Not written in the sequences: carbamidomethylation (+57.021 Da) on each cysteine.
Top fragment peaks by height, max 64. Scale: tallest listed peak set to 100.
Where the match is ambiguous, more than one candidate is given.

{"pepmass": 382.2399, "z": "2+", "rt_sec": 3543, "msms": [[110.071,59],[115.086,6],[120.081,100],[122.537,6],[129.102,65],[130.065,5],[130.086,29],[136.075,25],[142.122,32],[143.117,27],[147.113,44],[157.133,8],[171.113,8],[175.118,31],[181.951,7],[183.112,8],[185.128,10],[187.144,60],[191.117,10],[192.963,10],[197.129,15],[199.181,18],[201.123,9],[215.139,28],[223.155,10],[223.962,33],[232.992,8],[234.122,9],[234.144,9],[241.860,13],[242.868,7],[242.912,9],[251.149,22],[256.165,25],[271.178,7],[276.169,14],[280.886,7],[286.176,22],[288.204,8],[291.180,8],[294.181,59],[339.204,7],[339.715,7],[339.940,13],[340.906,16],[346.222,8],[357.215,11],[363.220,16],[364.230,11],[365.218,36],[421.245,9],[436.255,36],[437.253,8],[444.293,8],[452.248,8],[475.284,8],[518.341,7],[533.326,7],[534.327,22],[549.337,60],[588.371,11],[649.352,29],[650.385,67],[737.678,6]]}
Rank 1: ITLAAFK (0.99)
Mods: none
Chemical formula: C37H62N8O9
Share of listed intensity explained: 53%
Cleavages seen: 6 of 6
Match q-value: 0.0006
Observed mass: 762.465 Da
Order not shown by the fragments: none
Matched peaks: 120.081 imm. F; 650.385 y6; 129.102 y1-18; 549.337 y5; 187.144 a2; 294.181 y2; 147.113 y1; 436.255 y4; 365.218 y3; 130.086 y1-17; 215.139 b2; 256.165 internal LAA; 286.176 internal TLA; 197.129 b2-18; 276.169 y2-18; 357.215 internal TLAA; 185.128 internal LA; 157.133 internal LA-28

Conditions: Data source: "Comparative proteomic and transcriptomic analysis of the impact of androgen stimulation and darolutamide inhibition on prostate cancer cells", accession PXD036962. This sample is of Homo sapiens origin. Sample details: strain: VCaP; material: prostate cancer cell line. Digestion of the proteins employed trypsin. Measured on Q Exactive Plus (HCD).